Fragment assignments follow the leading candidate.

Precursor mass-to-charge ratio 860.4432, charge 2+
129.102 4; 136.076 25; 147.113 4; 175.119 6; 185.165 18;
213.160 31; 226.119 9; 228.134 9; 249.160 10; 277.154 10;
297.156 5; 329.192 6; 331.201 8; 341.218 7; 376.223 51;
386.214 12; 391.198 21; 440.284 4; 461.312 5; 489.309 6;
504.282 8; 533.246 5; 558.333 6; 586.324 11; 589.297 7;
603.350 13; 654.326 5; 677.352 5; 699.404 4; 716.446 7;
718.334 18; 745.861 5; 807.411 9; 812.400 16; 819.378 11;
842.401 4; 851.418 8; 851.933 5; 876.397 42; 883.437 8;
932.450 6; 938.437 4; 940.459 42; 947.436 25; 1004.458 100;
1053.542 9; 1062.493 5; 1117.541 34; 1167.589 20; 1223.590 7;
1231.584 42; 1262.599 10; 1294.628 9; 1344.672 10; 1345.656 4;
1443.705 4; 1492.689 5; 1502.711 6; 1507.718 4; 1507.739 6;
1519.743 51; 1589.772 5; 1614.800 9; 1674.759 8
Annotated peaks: y1 +R (175.119); y3 +PG (329.192); y4 +G (386.214); y5 +M[Oxidation] (533.246); y7 +GQ (718.334); y8 +T (819.378); y9 +G (876.397); y10 +A (947.436); y11 +G (1004.458); y12 +L (1117.541); y13 +N (1231.584); y14 +L (1344.672); y15 +Y (1507.739); b2 +LV (213.160); b3 +Y (376.223); b4 +L (489.309); b5 +N (603.350); y9-CH4SO (812.400); y10-CH4SO (883.437); y11-CH4SO (940.459); y12-CH4SO (1053.542); y13-CH4SO (1167.589); y15-NH3²⁺ (745.861); y16-NH3 (1589.772); b5-NH3 (586.324); b6-NH3 (699.404); a2 (185.165); a4 (461.312); precursor-NH3²⁺ (851.933); internal-LN (228.134); internal-YL-CO (249.160); internal-YL (277.154); internal-LNL (341.218); internal-YLN (391.198); internal-YLNL (504.282); immonium Y (136.076)
Leading candidate: LVYLNLGAGTGQM[Oxidation]GPGR
Confidence: confident, 99%
Competing matches: nothing close
Modified residues: oxidation on M13 | Molecular formula: C74H122N22O23S | Theoretical neutral mass: 1718.8774 Da | Error: -3.2 ppm | Matched intensity: 75% | Bonds covered: 13 of 16 | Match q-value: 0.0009 | Measured neutral mass: 1718.872 Da | Order not fixed by the main ion series: L1-V2, G11-Q12, P15-G16

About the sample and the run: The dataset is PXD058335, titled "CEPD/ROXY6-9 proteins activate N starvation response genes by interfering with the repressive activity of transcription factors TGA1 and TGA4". The sample derives from Arabidopsis thaliana. Conditions of this sample: strain: Col-0; material: root; treatment: biotin 150 µM, 1 h; extract: streptavidin pull-down of biotinylated proteins. Digestion: trypsin. Acquired on Q Exactive HF. Fragment peaks have been charge-reduced to 1+ wherever their charge could be determined.